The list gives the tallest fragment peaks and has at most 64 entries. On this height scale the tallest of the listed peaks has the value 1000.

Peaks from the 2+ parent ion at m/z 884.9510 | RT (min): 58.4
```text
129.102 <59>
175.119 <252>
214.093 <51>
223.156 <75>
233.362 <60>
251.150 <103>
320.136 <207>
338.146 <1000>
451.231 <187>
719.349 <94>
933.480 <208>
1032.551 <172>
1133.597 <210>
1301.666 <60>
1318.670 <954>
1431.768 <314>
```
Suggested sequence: AEHIGQTVTLSGWVDR
Estimated confidence: fairly confident, 90%
Modified residues: none
Molecular formula: C77H121N23O25
Mass error: -1.7 ppm
Intensity explained: 94%
Backbone bonds with an ion: 7 of 15
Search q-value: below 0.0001
Assignments: 175.119 (y1) | 223.156 (internal HI-28) | 251.150 (internal HI) | 320.136 (b3-18) | 338.146 (b3) | 451.231 (b4) | 719.349 (y6) | 933.480 (y8) | 1032.551 (y9) | 1133.597 (y10) | 1318.670 (y12) | 1431.768 (y13)

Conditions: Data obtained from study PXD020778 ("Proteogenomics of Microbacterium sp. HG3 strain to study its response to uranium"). The biological material was derived from Microbacterium sp. Recorded for this sample: strain: HG3. Protein cleavage by trypsin. Measurements were performed with Q Exactive HF as the instrument.